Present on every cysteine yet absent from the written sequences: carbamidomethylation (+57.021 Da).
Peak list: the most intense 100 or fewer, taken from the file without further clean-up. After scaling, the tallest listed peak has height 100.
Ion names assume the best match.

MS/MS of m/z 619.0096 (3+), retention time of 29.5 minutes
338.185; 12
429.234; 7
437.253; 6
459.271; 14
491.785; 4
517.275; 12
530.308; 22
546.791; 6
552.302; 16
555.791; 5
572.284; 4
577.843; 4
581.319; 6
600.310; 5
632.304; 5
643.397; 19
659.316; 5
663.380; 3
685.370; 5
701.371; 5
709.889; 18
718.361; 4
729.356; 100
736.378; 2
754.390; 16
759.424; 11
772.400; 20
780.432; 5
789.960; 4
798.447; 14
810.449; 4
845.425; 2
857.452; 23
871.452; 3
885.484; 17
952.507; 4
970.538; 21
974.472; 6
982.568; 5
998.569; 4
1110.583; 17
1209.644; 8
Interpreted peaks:
517.275	y4
632.304	y5
729.356	y6
857.452	y7
429.234	y7²⁺
970.538	y8
709.889	y12²⁺
759.424	y13²⁺
552.302	y14³⁺
581.319	y15³⁺
338.185	b3
437.253	b4
600.310	b5
701.371	b6
772.400	b7
885.484	b8
998.569	b9
754.390	b7-H2O
Putative peptide: LSHVYTAILKPDNEVR
Confidence: almost certain, 99%
PTMs: none | Formula: C83H135N23O25 | Precursor mass error: +3.8 ppm | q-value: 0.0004

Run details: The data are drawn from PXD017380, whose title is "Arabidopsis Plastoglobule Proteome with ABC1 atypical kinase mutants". Sample organism: Arabidopsis thaliana. Sample details: strain: Col-0; time: 2.5 weeks growth; medium: soil, 16 hour photoperiod. Peptides were produced with trypsin as the protease. Note that the instrument was Q Exactive.